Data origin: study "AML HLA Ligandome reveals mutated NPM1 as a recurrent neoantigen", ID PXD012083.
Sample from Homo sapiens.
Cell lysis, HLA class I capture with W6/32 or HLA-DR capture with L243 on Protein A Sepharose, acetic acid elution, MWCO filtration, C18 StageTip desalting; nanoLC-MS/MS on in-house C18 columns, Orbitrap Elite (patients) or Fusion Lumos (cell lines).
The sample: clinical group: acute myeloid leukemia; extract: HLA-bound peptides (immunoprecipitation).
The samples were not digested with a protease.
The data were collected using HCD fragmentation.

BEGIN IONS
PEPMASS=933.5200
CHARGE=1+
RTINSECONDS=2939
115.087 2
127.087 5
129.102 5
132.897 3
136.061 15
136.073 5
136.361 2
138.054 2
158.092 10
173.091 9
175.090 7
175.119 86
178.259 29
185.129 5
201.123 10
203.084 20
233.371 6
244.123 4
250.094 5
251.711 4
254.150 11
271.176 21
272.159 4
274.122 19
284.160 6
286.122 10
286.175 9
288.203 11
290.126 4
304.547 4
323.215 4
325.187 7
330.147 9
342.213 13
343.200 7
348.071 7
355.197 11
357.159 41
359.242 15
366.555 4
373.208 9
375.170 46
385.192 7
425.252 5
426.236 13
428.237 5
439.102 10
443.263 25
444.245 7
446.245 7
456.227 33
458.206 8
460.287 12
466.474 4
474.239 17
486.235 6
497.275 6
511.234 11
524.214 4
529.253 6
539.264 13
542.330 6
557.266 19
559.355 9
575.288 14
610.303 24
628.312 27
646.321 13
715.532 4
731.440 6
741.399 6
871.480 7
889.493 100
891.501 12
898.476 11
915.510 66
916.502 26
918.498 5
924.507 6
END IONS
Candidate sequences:
* AMATVTALR, probability 0.99
Precursor error: +1.5 ppm | Matched intensity: 53% | Cleavages seen: 7 of 8 | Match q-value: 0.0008 | Observed mass: 932.513 Da | Order not shown by the fragments: A1-M2
Fragment ions: int(AT) = 173.09, a2 = 175.09, y1 = 175.12, int(AL) = 185.13, int(TV) = 201.12, b2 = 203.08, int(ATV-H2O) = 254.15, int(ATV) = 272.16, b3 = 274.12, int(TAL) = 286.18, y2 = 288.20, b4-H2O = 357.16, y3 = 359.24, int(ATVT) = 373.21, b4 = 375.17, y4-NH3 = 443.26, a5 = 446.25, b5-H2O = 456.23, y4 = 460.29, b5 = 474.24, y5-NH3 = 542.33, y5 = 559.36, b6 = 575.29, b7-H2O = 628.31, b7 = 646.32, y7 = 731.44, b8-H2O = 741.40, p-H2O = 915.51, p-NH3 = 916.50